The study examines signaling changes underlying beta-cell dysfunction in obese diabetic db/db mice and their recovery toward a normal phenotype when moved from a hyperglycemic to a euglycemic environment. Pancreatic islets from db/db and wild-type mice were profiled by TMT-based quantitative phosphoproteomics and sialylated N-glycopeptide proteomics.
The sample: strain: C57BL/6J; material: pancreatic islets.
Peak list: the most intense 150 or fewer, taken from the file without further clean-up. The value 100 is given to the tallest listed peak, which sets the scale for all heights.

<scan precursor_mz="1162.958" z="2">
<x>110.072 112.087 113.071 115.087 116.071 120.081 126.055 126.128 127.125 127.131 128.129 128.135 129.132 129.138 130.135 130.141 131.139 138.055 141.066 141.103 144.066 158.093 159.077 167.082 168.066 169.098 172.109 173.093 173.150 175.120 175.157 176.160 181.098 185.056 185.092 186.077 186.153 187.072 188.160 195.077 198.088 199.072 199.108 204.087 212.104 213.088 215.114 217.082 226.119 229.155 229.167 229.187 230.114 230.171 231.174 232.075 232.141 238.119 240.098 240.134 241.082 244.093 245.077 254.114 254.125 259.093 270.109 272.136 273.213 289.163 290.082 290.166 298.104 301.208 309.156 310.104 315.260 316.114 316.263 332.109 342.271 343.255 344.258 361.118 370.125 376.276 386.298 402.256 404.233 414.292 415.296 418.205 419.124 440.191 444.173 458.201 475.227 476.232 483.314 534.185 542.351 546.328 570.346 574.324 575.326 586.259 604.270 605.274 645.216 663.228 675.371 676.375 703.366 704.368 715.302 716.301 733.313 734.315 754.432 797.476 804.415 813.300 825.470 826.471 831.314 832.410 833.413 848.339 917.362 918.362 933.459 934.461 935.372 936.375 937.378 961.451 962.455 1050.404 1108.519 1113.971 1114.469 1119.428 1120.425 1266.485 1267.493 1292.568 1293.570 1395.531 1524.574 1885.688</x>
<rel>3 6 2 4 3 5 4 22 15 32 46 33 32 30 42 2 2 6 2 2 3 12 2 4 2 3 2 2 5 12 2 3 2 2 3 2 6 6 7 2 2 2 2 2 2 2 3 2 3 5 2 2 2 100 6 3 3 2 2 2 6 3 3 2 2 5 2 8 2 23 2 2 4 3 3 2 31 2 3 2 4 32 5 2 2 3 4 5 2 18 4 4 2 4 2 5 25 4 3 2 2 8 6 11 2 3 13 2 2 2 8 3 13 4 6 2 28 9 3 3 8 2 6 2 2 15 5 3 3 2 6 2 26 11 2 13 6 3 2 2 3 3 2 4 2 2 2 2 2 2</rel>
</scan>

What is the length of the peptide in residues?
Residues: 18.

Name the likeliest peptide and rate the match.
1) [+229.1629]-IAC[+57.0215]EEEFS[+79.9663]DSDEEGEGGR: almost certain, 99%

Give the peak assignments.
175.120 -> y1, 232.141 -> y2, 289.163 -> y3, 418.205 -> y4, 475.227 -> y5, 604.270 -> y6, 733.313 -> y7, 848.339 -> y8, 935.372 -> y9, 1050.404 -> y10, 343.255 -> b1, 414.292 -> b2, 574.324 -> b3, 703.366 -> b4, 832.410 -> b5, 961.451 -> b6, 1108.519 -> b7, 158.093 -> y1-NH3, 215.114 -> y2-NH3, 272.136 -> y3-NH3, 458.201 -> y5-NH3, 586.259 -> y6-H2O, 715.302 -> y7-H2O, 831.314 -> y8-NH3, 917.362 -> y9-H2O, 1119.428 -> y11-H3PO4, 1266.485 -> y12-H3PO4, 1395.531 -> y13-H3PO4, 1524.574 -> y14-H3PO4, 1292.568 -> b9-H3PO4, 315.260 -> a1, 386.298 -> a2, 546.328 -> a3, 675.371 -> a4, 804.415 -> a5, 933.459 -> a6, 1113.971 -> precursor-H3PO4 2+, 159.077 -> int EG-CO, 187.072 -> int EG, 217.082 -> int DE-CO, 232.075 -> int AC[+57.0215], 241.082 -> int EE-H2O, 244.093 -> int GEG, 245.077 -> int DE, 259.093 -> int EE, 290.082 -> int C[+57.0215]E, 298.104 -> int EEG-H2O, 316.114 -> int EEG, 332.109 -> int SDE, 361.118 -> int AC[+57.0215]E, 419.124 -> int C[+57.0215]EE, 112.087 -> Imm-R-NH3, 120.081 -> Imm-F, 230.171 -> cleaved tag, 126.128 -> reporter ion, 127.125 -> reporter ion, 127.131 -> reporter ion, 128.129 -> reporter ion, 128.135 -> reporter ion, 129.132 -> reporter ion, 129.138 -> reporter ion, 130.135 -> reporter ion, 130.141 -> reporter ion, 131.139 -> reporter ion, 231.174 -> cleaved tag isotope, 290.166 -> y3 isotope, 316.263 -> a1 isotope, 344.258 -> b1 isotope, 415.296 -> b2 isotope, 476.232 -> y5 isotope, 575.326 -> b3 isotope, 605.274 -> y6 isotope, 676.375 -> a4 isotope, 704.368 -> b4 isotope, 716.301 -> y7-H2O isotope, 734.315 -> y7 isotope, 833.413 -> b5 isotope, 918.362 -> y9-H2O isotope, 934.461 -> a6 isotope, 936.375 -> y9 isotope, 937.378 -> y9 2nd isotope, 962.455 -> b6 isotope, 1114.469 -> precursor-H3PO4 2+ isotope, 1120.425 -> y11-H3PO4 isotope, 1267.493 -> y12-H3PO4 isotope, 1293.570 -> b9-H3PO4 isotope

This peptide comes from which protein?
Histone deacetylase 1 (Hdac1, O09106), residues 414 to 431.

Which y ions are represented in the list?
y1, y2, y3, y4, y5, y6, y7, y8, y9 and y10.

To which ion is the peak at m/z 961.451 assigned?
The ion b6 gives the peak at m/z 961.451; it corresponds to the first 6 residues (IACEEE), charge 1+.

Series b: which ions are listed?
b1, b2, b3, b4, b5, b6 and b7.